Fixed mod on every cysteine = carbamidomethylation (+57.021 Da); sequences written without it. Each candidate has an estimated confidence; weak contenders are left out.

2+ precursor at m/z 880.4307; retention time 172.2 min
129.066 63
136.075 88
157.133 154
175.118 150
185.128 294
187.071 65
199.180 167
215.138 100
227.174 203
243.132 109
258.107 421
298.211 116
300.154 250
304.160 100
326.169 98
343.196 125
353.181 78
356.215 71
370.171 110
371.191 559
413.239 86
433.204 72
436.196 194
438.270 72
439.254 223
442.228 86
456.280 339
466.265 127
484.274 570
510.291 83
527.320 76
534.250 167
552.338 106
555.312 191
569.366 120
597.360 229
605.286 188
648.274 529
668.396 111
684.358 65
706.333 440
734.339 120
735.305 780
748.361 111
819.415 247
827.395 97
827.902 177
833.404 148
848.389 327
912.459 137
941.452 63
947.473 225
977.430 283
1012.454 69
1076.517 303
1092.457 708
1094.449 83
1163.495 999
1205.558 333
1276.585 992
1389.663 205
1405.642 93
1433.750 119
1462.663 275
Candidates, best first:
  ALLGEAEEQITATEER - fairly confident, 90%
Modifications: none | Formula: C73H122N20O30 | Calculated mass: 1758.8636 Da | Matched intensity: 42% | Bonds covered: 14 of 15 | Precursor neutral mass: 1758.847 Da | Order not shown by the fragments: A1-L2
Labelled peaks:
175.118 y1
304.160 y2
433.204 y3
534.250 y4
605.286 y5
706.333 y6
819.415 y7
947.473 y8
1076.517 y9
1205.558 y10
1276.585 y11
1405.642 y12
1462.663 y13
185.128 b2
298.211 b3
484.274 b5
555.312 b6
684.358 b7
941.452 b9
466.265 b5-H2O
157.133 a2
456.280 a5
527.320 a6
300.154 internal LGE
343.196 internal QIT
413.239 internal LLGE
Looks chimeric with: AGELLLADEISPDTCR, charge 2, m/z 880.43; its peaks: b2 129.066, b3 258.107, b4 371.191, y3 436.196, b6 597.360, y5 648.274, b7 668.396, y6 735.305, y7 848.389, b9 912.459, y8 977.430, y9 1092.457, y10 1163.495, y12 1389.663

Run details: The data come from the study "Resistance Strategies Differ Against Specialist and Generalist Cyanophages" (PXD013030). Sample conditions: organism: Synechococcus; treatment: cyanophage infection. The sample was digested using trypsin. The mass spectrometer used was Q Exactive, with HCD as the fragmentation method.